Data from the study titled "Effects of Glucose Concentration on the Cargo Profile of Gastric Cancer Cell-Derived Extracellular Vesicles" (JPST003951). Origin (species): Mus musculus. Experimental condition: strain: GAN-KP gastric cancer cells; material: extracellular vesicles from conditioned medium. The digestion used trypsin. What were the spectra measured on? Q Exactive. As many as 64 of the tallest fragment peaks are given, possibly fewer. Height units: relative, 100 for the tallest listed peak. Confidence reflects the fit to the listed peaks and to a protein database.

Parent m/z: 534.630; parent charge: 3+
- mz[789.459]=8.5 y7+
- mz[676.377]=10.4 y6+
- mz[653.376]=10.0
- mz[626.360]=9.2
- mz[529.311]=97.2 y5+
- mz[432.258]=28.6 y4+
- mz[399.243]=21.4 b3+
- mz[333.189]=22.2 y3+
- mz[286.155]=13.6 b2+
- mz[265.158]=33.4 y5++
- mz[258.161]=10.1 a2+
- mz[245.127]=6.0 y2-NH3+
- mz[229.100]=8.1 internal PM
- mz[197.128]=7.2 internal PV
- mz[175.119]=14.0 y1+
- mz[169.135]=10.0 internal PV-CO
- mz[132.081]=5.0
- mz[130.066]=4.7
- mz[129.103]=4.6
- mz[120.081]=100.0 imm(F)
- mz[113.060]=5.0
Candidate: WVLWPMLFPVASR (99%)
Molecular formula: C80H116N18O15S | Share of listed intensity explained: 91% | Backbone bonds with an ion: 8 of 12 | Protein: Putative helicase MOV-10 (Mov10, P23249) | Residues: 468-480 | Species: Mus musculus | Precursor neutral mass: 1600.868 Da | Residues the ladder does not order: W1-V2, W4-M6, A11-S12